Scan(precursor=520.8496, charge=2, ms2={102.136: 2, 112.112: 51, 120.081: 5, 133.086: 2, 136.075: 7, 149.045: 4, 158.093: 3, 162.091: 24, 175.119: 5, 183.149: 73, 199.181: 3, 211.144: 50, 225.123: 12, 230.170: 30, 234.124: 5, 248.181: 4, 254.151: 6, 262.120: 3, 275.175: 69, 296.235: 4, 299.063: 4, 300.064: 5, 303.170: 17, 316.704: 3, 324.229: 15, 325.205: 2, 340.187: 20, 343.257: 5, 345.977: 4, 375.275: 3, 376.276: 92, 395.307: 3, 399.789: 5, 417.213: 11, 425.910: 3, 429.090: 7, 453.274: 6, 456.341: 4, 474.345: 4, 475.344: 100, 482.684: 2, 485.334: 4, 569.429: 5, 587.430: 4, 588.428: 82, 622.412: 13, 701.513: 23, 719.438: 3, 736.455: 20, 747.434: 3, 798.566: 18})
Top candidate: [Acetyl]-SLPIIVK[TMT6plex] (prob. 0.99)
Modified residues: acetylation on the N-terminus and a TMT 6/10/11-plex tag on K7; Mass error: +0.2 ppm; Cleavages seen: 5 of 6; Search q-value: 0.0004; Neutral mass: 1039.685 Da
Ion assignments: 475.344 [y2]; 376.276 [y1]; 588.428 [y3]; 183.149 [int LP-28]; 211.144 [int LP]; 230.170 [whole tag]; 701.513 [y4]; 340.187 [b3]; 798.566 [y5]; 324.229 [int LPI]; 225.123 [b2-18]; 453.274 [b4]; 399.789 [y5^2]

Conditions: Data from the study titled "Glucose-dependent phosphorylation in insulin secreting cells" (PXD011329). Organism: Rattus norvegicus. Experimental condition: strain: INS-1E; material: cell lysate; medium: Krebs-Ringer bicarbonate HEPES buffer; multiplexed conditions: high glucose 16.7 mM and low glucose 2.5 mM at 5, 30 and 60 min. Cleavage enzyme: trypsin. The instrument used was LTQ Orbitrap Elite.